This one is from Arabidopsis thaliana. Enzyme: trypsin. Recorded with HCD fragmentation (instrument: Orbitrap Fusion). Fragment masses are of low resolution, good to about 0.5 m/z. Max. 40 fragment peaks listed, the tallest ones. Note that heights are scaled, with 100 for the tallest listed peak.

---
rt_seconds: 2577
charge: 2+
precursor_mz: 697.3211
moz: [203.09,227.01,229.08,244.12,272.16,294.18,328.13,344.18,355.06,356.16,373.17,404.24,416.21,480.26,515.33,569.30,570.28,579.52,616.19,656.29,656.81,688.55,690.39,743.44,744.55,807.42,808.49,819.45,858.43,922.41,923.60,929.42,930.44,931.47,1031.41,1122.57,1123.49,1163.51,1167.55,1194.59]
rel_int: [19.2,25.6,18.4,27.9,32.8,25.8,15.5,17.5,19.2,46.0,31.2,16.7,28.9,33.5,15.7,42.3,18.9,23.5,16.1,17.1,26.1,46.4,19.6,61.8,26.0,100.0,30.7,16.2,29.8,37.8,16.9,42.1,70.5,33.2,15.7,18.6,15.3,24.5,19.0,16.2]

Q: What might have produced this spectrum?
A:
1. QDEVDPMVSVM(ox)K | highly likely
2. QDEVDPM(ox)VSVMK | less likely
The site of the modification is ambiguous.

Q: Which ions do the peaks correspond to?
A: 227.01 b2-NH3, 244.12 b2, 294.18 y2, 355.06 b3-H2O, 356.16 b3-NH3, 373.17 b3, 404.24 y7^2+, 480.26 y4, 569.30 b5-H2O, 579.52 y5, 656.29 a6, 688.55 parent-H2O^2+, 807.42 y7, 808.49 y7 13C, 922.41 y8, 923.60 y8 13C

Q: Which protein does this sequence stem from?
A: 26S proteasome regulatory subunit 4 homolog A (RPT2A, Q9SZD4), residues 167 to 178 (other genes whose proteins hold it: 3).

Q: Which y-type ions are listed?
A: y2, y4, y5, y7 and y8.

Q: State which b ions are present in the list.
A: b2 and b3.